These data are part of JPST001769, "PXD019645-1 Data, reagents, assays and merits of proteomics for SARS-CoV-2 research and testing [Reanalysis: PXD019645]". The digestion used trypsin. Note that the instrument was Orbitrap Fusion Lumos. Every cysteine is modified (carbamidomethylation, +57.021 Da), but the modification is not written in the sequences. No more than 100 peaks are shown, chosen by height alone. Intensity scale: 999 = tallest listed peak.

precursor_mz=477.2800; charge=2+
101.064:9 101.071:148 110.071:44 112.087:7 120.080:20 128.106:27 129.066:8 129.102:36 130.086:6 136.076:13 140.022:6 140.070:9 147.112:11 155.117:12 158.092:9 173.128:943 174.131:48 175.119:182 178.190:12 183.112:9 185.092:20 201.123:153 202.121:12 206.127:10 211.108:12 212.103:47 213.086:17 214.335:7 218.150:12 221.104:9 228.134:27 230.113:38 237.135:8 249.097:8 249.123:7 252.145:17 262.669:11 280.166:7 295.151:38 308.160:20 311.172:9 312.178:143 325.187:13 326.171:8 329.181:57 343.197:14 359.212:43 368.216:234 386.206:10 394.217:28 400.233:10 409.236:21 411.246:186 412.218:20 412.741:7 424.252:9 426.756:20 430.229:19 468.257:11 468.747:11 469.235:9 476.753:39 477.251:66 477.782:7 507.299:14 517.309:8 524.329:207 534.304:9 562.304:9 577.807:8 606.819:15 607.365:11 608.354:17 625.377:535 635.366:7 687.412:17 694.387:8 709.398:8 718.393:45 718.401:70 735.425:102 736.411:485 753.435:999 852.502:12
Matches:
1) TVQTIVHR (confidence 0.99)
Modifications: none
Chemical formula: C41H72N14O12
Monoisotopic mass: 952.5454 Da
Matched intensity: 86%
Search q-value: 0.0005
Precursor neutral mass: 952.545 Da
Order not fixed by the main ion series: none
Assignments:
mz,ion
753.435,y6
173.128,a2
625.377,y5
736.411,y6-NH3
368.216,y6-H2O++
524.329,y4
411.246,y3
175.119,y1
201.123,b2
101.071,Imm-Q
312.178,y2
735.425,y6-H2O
329.181,b3
174.131,a2 M+1
212.103,QT-H2O internal
110.071,Imm-H
230.113,QT internal
295.151,y2-NH3
394.217,y3-NH3
228.134,VQ internal
426.756,y7++
412.218,b4-H2O
430.229,b4
608.354,y5-NH3
343.197,QTI internal
507.299,y4-NH3
325.187,QTI-H2O internal
852.502,y7
262.669,y4++
607.365,y5-H2O
311.172,b3-H2O
158.092,y1-NH3
183.112,b2-H2O
237.135,VH internal
112.087,Imm-R-NH3